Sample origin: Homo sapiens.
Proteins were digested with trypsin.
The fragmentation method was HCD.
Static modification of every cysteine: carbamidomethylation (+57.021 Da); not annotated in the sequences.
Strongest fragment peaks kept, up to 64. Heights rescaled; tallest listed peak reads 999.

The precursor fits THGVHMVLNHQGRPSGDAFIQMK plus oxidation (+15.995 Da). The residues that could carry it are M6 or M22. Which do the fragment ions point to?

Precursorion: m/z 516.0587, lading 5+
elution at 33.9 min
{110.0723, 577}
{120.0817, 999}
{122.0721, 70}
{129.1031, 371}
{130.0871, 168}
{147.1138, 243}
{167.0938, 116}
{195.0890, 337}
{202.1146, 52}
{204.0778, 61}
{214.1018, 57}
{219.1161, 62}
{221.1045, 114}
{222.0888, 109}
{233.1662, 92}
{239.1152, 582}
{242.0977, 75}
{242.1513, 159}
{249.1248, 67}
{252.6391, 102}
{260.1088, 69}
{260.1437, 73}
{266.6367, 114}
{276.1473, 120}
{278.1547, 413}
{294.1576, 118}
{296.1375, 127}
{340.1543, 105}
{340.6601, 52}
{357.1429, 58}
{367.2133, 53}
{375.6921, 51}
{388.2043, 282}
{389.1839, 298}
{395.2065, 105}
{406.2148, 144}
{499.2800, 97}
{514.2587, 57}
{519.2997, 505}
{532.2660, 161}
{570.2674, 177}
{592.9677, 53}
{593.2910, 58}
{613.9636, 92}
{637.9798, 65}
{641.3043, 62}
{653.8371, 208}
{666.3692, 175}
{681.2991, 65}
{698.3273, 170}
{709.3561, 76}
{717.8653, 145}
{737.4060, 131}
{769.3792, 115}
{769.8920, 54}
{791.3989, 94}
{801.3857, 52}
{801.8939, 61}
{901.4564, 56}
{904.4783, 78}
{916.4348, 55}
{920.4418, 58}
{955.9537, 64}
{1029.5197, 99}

The site of modification is M6; the peptide is THGVHM[Oxidation]VLNHQGRPSGDAFIQMK. There is a fit between y2 at 278.1547, y4 at 519.2997 and y12^2 at 653.8371 and M6, and none between y2 at 278.1547, y4 at 519.2997 and y12^2 at 653.8371 and M22.

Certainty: confident
Matched peaks:
F immonium 120.0817
b2 239.1152
H immonium 110.0723
y4 519.2997
y2 278.1547
y1-H2O 129.1031
int HG 195.0890
y3-NH3 389.1839
y3-H2O 388.2043
y1 147.1138
y12^2 653.8371
y5 666.3692
y1-NH3 130.0871
b5 532.2660
int IQ 242.1513
y13^2 717.8653
y3 406.2148
y6 737.4060
b3 296.1375
int HGV 294.1576
int HG-CO 167.0938
b2-H2O 221.1045
b5^2 266.6367
b6^2 340.1543
b4 395.2065
b17^3 613.9636
y13-NH3^2 709.3561
y2-H2O 260.1437
int QM 260.1088
b18^2 955.9537
int AF 219.1161
b17^2 920.4418
int PSGD 357.1429
b5-H2O 514.2587
a4 367.2133